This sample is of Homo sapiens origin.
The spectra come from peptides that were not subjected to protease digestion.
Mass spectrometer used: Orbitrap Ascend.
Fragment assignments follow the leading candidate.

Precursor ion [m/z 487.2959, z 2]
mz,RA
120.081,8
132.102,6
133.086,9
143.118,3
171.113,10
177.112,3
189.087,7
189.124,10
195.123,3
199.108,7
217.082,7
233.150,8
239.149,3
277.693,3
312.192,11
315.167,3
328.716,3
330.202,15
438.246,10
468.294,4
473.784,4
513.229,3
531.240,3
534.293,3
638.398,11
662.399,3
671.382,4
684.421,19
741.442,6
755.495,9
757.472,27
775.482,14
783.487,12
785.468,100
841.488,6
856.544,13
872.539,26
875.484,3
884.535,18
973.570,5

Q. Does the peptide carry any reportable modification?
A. No modification to report.

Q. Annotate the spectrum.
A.
- 785.468: b_7
- 757.472: a_7
- 872.539: y_8
- 684.421: PLRLGF internal
- 884.535: b_8
- 775.482: y_7
- 856.544: a_8
- 638.398: b_6
- 312.192: b_3
- 171.113: a_2
- 189.124: y_2
- 120.081: imm(F)
- 199.108: b_2
- 468.294: b_4
- 662.399: y_6

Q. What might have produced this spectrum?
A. TPLRLGFVA (prob. 98%)

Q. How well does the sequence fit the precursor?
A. The error is +1.6 ppm relative to the theoretical m/z of 487.2951.

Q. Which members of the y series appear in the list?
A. y2, y6, y7 and y8.